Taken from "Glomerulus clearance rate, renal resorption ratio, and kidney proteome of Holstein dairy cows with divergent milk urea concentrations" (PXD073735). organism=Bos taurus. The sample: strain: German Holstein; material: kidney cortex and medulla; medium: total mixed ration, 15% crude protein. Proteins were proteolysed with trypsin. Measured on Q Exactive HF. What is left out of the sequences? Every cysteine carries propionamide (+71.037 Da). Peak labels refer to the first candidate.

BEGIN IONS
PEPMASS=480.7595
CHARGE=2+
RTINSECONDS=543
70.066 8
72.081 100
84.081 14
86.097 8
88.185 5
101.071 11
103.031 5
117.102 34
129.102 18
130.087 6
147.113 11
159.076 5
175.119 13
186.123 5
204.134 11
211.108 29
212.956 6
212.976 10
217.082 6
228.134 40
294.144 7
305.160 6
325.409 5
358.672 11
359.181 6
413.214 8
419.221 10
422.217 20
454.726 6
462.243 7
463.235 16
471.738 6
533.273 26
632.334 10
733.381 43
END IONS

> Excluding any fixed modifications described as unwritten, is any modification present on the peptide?
No, there is none to report.

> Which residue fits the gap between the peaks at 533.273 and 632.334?
They sit 99.061 apart, and that matches valine (V) (residue mass 99.068).

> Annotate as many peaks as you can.
147.113 -> y_1 +K; 204.134 -> y_2 +G; 419.221 -> y_4 +SQ; 533.273 -> y_5 +N; 632.334 -> y_6 +V; 733.381 -> y_7 +T; 228.134 -> b_2 +VQ; 129.102 -> y_1-H2O; 130.087 -> y_1-NH3; 186.123 -> y_2-H2O; 422.217 -> y_8-H2O^2+; 211.108 -> b_2-NH3; 72.081 -> V immonium; 84.081 -> K-NH3 immonium; 101.071 -> Q immonium

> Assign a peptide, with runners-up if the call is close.
- VQTVNSQGK, probability 0.99

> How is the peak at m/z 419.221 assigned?
The ion y_4 accounts for m/z 419.221: the last 4 residues (SQGK), charge 1+.